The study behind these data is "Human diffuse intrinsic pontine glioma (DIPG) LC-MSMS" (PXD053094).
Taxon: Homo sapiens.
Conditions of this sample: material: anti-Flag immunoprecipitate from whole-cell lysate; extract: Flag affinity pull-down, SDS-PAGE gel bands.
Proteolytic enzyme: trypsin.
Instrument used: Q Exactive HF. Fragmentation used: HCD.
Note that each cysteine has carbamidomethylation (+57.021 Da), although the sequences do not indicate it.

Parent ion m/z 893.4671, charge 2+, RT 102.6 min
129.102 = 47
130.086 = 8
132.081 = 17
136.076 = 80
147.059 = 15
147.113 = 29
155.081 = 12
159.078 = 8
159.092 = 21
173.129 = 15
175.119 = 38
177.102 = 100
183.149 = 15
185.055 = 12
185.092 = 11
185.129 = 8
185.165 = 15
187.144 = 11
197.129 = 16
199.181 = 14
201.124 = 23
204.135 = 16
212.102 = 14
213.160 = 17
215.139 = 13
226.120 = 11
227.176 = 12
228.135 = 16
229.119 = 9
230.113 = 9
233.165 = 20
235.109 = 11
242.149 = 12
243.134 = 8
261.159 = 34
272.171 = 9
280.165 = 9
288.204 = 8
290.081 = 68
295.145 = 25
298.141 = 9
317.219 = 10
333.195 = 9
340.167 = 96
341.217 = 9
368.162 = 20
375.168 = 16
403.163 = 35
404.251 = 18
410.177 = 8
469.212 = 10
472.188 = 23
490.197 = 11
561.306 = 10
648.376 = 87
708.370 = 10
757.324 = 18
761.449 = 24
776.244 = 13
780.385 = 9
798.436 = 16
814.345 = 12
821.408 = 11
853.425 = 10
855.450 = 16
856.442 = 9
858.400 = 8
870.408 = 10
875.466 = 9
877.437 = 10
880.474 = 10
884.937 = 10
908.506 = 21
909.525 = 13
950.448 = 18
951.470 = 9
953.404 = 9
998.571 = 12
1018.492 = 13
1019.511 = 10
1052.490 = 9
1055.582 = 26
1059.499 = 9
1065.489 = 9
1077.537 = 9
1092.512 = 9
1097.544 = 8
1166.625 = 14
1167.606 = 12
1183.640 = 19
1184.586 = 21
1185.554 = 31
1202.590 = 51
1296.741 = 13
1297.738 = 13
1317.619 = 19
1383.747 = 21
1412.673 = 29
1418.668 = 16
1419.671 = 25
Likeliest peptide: unknown
Observed mass: 1784.920 Da